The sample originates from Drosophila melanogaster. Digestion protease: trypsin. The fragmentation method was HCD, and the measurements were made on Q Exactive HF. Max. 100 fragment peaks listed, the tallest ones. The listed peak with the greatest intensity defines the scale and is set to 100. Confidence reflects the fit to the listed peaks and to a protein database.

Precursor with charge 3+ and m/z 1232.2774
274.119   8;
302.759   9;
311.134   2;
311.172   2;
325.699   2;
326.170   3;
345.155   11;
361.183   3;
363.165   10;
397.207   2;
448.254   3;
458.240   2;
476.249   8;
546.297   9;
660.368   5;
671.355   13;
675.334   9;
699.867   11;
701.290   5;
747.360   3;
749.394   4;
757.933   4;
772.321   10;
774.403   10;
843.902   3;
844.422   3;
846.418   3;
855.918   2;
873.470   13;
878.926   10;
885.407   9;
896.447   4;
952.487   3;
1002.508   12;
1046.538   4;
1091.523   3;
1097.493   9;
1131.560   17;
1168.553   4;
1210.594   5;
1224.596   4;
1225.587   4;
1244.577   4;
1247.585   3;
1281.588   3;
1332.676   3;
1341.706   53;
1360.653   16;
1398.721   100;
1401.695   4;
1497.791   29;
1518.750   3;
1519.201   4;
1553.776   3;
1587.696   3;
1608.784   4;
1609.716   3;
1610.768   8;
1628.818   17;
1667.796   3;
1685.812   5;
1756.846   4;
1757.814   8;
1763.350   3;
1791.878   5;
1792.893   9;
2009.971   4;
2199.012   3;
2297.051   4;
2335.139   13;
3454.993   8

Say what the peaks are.
* 361.183 = y3
* 546.297 = y4
* 675.334 = y5
* 774.403 = y6
* 873.470 = y7
* 1002.508 = y8
* 1131.560 = y9
* 1341.706 = y11
* 671.355 = y11 2+
* 1398.721 = y12
* 699.867 = y12 2+
* 1497.791 = y13
* 749.394 = y13 2+
* 1628.818 = y14
* 1791.878 = y15
* 896.447 = y15 2+
* 2009.971 = y17
* 2335.139 = y20
* 1553.776 = y27 2+
* 363.165 = b4
* 476.249 = b5
* 660.368 = b7
* 1247.585 = b12
* 1360.653 = b13
* 1685.812 = b16
* 1756.846 = b17
* 878.926 = b17 2+
* 2297.051 = b21
* 1667.796 = b30 2+
* 1046.538 = y18-NH3 2+
* 274.119 = b3-H2O
* 345.155 = b4-H2O
* 458.240 = b5-H2O
* 1168.553 = b22-H2O 2+
* 448.254 = a5
* 326.170 = internal PEV
* 397.207 = internal PEVA
* 1792.893 = y15 M+1

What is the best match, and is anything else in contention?
GFSAILAGDYDHLPEVAFYMVGPIEEVVEK[Carbamidomethyl]ADR
Confidence: 90%